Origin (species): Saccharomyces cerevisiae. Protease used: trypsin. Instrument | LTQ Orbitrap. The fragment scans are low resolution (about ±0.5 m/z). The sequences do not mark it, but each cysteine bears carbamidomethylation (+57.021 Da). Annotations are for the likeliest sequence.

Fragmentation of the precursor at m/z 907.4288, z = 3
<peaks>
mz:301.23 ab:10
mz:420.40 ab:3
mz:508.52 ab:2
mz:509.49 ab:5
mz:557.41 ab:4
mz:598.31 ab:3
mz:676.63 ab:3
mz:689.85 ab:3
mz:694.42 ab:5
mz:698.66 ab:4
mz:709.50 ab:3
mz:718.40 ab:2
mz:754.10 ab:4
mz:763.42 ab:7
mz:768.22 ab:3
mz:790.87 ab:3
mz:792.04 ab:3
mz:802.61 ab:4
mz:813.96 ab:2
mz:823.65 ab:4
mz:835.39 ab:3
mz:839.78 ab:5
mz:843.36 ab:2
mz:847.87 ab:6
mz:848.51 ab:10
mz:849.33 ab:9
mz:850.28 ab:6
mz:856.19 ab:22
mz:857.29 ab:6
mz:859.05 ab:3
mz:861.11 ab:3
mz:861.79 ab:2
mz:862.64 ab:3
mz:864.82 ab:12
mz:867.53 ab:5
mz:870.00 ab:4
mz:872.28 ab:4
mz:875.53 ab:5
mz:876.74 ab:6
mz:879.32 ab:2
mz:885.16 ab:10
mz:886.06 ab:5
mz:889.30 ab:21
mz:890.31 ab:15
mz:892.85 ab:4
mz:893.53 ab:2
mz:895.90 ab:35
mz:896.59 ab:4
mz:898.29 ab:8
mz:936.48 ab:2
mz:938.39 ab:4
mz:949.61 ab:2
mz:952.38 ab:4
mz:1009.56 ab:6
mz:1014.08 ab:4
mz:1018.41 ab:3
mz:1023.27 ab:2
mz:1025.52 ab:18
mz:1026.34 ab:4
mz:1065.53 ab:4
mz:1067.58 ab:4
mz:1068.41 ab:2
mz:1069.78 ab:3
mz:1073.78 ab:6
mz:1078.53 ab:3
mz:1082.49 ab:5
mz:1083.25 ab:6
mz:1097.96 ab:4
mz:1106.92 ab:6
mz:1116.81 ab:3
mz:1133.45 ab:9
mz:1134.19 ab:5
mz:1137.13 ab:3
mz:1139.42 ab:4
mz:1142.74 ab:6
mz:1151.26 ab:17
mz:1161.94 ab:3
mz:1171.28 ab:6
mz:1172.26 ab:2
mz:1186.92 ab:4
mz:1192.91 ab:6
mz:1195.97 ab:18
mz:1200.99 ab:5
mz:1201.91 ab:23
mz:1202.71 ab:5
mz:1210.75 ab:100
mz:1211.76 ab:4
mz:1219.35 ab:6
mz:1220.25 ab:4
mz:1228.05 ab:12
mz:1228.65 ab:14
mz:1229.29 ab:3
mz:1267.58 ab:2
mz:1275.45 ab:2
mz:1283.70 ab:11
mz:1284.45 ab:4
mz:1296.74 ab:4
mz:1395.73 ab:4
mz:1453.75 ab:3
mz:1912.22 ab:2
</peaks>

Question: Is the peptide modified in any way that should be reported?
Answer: Yes, this peptide carries a heavy SILAC label on K11 and a heavy SILAC label on K23.

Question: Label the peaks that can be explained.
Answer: 420.40 y(4), 557.41 y(5), 848.51 y(14)++, 1014.08 y(17)++, 1171.28 y(20)++, 1228.05 y(21)++, 694.42 b(6), 1025.52 b(9), 1139.42 b(10), 952.38 b(16)++, 1082.49 b(18)++, 1151.26 b(19)++, 856.19 y(22)-H2O+++ or y(22)-NH3+++, 1026.34 b(9) isotope

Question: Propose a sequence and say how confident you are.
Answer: HQNEGQSEDNK(+6)EEWGEFLHLPGK(+6)
Confidence in the match: very strong

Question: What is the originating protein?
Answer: Vacuolar protein sorting-associated protein 1 (VPS1, P21576), residues 109 to 131.